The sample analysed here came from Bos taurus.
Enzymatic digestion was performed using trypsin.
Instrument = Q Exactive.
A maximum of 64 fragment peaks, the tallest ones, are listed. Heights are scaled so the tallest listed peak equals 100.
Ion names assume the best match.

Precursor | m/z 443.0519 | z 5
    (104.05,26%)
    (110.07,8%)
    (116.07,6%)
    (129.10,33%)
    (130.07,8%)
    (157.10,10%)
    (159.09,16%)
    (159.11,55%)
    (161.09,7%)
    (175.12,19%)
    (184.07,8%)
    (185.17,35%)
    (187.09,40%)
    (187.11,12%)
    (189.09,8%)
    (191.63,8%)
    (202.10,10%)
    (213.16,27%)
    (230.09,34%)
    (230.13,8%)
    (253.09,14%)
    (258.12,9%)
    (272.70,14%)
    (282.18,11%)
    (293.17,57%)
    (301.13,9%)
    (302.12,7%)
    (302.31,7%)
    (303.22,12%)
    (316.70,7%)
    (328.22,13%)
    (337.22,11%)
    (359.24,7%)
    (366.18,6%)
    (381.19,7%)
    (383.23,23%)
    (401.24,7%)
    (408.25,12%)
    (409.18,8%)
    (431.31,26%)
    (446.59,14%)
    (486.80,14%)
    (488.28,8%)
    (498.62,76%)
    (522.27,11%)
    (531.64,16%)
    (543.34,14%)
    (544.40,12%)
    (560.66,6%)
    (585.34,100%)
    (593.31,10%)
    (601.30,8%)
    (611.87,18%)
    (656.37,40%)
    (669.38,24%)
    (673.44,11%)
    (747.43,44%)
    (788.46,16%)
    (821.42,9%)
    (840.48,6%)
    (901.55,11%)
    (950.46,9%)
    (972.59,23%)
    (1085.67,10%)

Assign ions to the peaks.
175.12,y1
303.22,y2
431.31,y3
544.40,y4
272.70,y4++
673.44,y5
337.22,y5++
788.46,y6
901.55,y7
972.59,y8
486.80,y8++
1085.67,y9
543.34,y9++
611.87,y10++
408.25,y10+++
669.38,y11++
446.59,y11+++
747.43,y13++
498.62,y13+++
531.64,y14+++
840.48,y15++
560.66,y15+++
213.16,b2
401.24,b4
328.22,y5-H2O++
282.18,b3-H2O
383.23,b4-H2O
601.30,b6-H2O
185.17,a2
129.10,int. VG-CO
157.10,int. VG
159.11,int. SV-CO
161.09,int. ST-CO
187.11,int. SV
189.09,int. ST
253.09,int. DH
366.18,int. DHL
409.18,int. GVDH
104.05,Imm-M
110.07,Imm-H

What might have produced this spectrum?
- VISTMSVGVDHLALDEIKKR - 0.99

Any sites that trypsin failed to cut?
Count: 2. Location: after K18 and K19.

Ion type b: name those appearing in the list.
b2 and b4.

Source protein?
Glyoxylate reductase/hydroxypyruvate reductase (GRHPR, F1MB84), residues 77 to 96.